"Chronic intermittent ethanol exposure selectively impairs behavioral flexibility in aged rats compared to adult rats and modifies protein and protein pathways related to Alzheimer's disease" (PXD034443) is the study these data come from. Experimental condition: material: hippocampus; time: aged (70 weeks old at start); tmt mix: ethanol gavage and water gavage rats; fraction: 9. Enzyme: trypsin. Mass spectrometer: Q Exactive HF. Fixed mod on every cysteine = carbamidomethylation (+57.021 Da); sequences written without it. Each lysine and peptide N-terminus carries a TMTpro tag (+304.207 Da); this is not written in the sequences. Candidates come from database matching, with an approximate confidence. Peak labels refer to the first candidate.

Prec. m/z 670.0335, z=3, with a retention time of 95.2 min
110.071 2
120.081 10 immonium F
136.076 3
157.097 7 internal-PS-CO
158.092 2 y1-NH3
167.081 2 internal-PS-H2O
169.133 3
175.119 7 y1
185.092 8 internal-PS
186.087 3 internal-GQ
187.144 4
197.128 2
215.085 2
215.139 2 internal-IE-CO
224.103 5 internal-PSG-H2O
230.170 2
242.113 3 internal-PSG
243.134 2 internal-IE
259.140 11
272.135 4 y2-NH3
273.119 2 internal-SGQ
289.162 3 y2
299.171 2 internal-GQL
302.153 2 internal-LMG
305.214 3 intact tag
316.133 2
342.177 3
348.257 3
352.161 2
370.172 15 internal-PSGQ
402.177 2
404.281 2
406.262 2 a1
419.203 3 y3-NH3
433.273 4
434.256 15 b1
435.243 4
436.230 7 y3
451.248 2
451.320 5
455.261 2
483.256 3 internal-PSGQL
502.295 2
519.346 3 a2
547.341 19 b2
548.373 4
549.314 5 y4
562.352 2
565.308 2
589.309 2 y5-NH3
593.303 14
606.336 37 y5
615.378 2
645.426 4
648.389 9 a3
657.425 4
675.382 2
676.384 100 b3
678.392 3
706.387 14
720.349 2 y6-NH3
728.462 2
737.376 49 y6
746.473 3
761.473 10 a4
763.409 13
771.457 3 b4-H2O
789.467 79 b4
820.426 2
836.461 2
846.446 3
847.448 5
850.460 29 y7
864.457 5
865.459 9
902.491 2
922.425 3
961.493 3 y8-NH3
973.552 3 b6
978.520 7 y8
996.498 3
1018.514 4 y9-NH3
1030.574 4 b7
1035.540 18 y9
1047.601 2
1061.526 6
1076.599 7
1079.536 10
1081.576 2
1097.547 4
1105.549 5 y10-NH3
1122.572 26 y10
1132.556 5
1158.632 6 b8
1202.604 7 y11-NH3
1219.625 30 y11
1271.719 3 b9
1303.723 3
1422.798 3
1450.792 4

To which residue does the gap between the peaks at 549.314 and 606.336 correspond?
Difference 57.022, in line with glycine (G) (residue mass 57.021).

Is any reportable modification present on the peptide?
Modifications to report: none.

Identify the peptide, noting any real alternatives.
EIELPSGQLMGLFNR - 0.99

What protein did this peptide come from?
RNA cytidine acetyltransferase (Nat10, A6HNS0), residues 883 to 897.